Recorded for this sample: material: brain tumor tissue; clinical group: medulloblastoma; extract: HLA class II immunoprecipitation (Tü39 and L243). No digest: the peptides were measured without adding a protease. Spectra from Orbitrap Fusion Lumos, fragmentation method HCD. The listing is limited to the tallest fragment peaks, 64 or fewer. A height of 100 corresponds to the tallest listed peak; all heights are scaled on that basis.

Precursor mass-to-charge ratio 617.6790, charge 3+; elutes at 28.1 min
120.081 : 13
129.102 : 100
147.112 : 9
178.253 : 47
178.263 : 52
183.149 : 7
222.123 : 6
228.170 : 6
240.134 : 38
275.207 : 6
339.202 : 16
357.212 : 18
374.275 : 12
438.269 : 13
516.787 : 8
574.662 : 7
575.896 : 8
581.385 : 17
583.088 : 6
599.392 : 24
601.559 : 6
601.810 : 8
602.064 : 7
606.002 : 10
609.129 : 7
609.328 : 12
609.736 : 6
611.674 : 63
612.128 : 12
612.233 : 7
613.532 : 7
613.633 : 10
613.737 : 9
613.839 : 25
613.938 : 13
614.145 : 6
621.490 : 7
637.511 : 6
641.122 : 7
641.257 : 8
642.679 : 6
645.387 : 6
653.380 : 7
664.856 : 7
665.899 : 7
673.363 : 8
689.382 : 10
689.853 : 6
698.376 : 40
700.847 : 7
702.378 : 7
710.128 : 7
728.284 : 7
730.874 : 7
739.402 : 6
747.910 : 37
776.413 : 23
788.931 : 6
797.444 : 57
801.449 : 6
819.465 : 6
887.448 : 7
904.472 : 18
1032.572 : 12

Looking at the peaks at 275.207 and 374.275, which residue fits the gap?
A gap of 99.068 fits valine (V), residue mass 99.068.

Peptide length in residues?
Residue count: 16.

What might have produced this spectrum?
EKVVYTVKQSAEDVKK - 99%

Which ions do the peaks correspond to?
- 147.112: y(1)
- 275.207: y(2)
- 374.275: y(3)
- 689.382: y(6)
- 776.413: y(7)
- 904.472: y(8)
- 1032.572: y(9)
- 516.787: y(9)^2+
- 698.376: y(12)^2+
- 747.910: y(13)^2+
- 797.444: y(14)^2+
- 574.662: y(15)^3+
- 357.212: b(3)
- 819.465: b(7)
- 129.102: y(1)-18
- 887.448: y(8)-17
- 739.402: y(13)-17^2+
- 788.931: y(14)-17^2+
- 240.134: b(2)-18
- 339.202: b(3)-18
- 438.269: b(4)-18
- 702.378: b(6)-18
- 801.449: b(7)-18
- 611.674: parent-18^3+
- 228.170: internal KV